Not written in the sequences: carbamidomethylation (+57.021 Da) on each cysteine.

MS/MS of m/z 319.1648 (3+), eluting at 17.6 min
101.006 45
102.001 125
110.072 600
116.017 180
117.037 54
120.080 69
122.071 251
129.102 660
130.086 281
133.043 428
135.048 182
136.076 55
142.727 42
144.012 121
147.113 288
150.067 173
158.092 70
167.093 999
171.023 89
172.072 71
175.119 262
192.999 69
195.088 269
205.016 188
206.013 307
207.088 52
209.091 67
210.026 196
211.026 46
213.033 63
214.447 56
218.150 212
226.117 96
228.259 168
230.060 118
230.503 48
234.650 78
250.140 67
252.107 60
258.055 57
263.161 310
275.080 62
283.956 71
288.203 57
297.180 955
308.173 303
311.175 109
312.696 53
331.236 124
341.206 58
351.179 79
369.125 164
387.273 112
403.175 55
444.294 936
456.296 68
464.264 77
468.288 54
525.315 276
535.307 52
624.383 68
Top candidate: CNGVGHIAK
Posterior probability: 99%
Modifications: only the fixed ones; Elemental formula: C39H66N14O12S; Share of listed intensity explained: 35%; Protein match: CCHC-type zinc finger protein CG3800 (LOC112460719, A0A6J1QG52); Residues: 69-77; Precursor neutral mass: 954.473 Da; Stretches of unproven order: C1-N2
Peak assignments:
mz,ion
147.11,y1+
218.15,y2+
331.24,y3+
234.65,y4++
525.32,y5+
263.16,y5++
624.38,y6+
312.70,y6++
341.21,y7++
275.08,b2+
129.10,y1-H2O+
130.09,y1-NH3+
258.06,b2-NH3+
133.04,a1+
308.17,internal GHI
351.18,internal GVGH
110.07,immonium H

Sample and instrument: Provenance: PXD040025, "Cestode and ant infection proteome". The sample under study is from Temnothorax nylanderi. Enzyme: trypsin. Spectra were recorded on Q Exactive HF using HCD fragmentation.